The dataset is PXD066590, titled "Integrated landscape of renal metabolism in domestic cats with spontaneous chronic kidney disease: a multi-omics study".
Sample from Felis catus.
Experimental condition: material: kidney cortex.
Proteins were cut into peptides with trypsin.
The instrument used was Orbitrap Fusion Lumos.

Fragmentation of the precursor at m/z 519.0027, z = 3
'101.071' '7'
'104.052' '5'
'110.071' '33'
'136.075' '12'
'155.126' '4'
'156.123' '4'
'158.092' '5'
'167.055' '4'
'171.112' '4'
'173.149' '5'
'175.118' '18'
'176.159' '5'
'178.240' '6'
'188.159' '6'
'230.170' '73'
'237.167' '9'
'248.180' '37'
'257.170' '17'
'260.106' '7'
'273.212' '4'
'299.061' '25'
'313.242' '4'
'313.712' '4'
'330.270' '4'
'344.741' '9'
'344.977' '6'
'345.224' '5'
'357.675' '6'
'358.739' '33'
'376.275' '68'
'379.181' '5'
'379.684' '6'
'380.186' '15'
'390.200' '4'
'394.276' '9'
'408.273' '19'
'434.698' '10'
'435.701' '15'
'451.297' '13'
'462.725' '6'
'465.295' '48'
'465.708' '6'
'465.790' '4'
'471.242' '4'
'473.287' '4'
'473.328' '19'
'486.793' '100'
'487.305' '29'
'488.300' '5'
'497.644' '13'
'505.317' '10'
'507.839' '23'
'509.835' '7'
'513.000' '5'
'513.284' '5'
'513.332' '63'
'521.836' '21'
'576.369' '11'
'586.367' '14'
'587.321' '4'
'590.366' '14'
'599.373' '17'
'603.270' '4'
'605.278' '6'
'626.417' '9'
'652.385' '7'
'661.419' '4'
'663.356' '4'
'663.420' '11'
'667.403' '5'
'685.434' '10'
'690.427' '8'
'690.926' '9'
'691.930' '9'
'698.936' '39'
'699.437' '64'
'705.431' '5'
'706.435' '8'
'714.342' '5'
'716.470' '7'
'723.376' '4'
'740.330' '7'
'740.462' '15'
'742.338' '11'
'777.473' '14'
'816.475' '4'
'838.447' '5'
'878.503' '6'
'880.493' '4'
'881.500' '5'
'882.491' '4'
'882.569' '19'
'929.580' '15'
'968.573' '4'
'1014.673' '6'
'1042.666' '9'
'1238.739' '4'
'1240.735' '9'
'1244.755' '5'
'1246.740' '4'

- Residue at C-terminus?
  K, that is, lysine.

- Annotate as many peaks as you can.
  imm H 110.07 | cleaved tag 230.17 | y_2(2+) 257.17 | y_3(2+) 313.71 | b_2(2+) 358.74 | y_1 376.28 | b_3(2+) 408.27 | b_4(2+) 465.30 | p-H2O(3+) 513.00 | y_2 513.33 | b_5(2+) 521.84 | b_6(2+) 590.37 | y_3 626.42 | b_2-NH3 699.44 | b_2 716.47 | y_4 740.46 | b_4 929.58 | y_6 968.57 | a_5 1014.67 | b_5 1042.67

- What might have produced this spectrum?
  (tmt)-K(tmt)EVNIHK(tmt), 99%

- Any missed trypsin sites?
  1 missed, following K1.

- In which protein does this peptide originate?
  PDZ domain-containing protein (GIPC2, A0ABI7XIZ9), residues 116 to 122.

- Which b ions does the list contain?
  b2, b3, b4, b5 and b6.